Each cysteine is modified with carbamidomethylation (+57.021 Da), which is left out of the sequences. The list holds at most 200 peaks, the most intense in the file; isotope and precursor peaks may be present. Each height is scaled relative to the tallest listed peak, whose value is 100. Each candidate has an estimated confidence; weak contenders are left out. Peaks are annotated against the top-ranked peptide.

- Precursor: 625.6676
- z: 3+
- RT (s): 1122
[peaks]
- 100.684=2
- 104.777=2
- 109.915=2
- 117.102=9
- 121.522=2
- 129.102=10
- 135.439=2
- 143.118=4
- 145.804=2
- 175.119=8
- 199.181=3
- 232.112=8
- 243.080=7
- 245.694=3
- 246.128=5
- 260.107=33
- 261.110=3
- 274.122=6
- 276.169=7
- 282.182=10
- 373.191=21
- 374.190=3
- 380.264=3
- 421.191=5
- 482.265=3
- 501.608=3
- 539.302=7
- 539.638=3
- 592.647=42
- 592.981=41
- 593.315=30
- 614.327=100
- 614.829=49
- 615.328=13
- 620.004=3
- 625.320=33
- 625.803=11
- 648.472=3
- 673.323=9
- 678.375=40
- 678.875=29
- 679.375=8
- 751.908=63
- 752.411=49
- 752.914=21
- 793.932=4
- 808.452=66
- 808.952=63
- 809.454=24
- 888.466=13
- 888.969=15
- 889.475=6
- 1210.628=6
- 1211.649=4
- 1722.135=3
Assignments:
175.119  y_1
673.323  y_6
614.327  y_11^2
678.375  y_12^2
751.908  y_13^2
501.608  y_13^3
808.452  y_14^2
539.302  y_14^3
888.466  y_15^2
592.647  y_15^3
260.107  b_2
373.191  b_3
1210.628  y_11-17
232.112  a_2
246.128  internal CL-28
274.122  internal CL
276.169  internal FK
421.191  internal CLF
261.110  b_2 13C
374.190  b_3 13C
539.638  y_14^3 13C
592.981  y_15^3 13C
593.315  y_15^3 13C2
614.829  y_11^2 13C
615.328  y_11^2 13C2
678.875  y_12^2 13C
679.375  y_12^2 13C2
752.411  y_13^2 13C
752.914  y_13^2 13C2
808.952  y_14^2 13C
809.454  y_14^2 13C2
888.969  y_15^2 13C
889.475  y_15^2 13C2
Peptide: VCLFKPITSRPANSER (confidence 0.90)
Modifications: only the fixed ones
Formula: C81H135N25O24S
Monoisotopic mass: 1873.9833 Da
Mass error: -1.2 ppm
Backbone bonds with an ion: 7 of 15
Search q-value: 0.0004
Residues the ladder does not order: P6-R10, P11-E15

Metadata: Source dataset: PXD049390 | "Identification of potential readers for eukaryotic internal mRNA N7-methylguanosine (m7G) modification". Origin (species): Homo sapiens. Conditions of this sample: strain: HepG2; material: cell lysate; extract: biotinylated RNA probe streptavidin pull-down; fraction: gel band 03. Digestion was done with trypsin. Instrument: Orbitrap Fusion Lumos.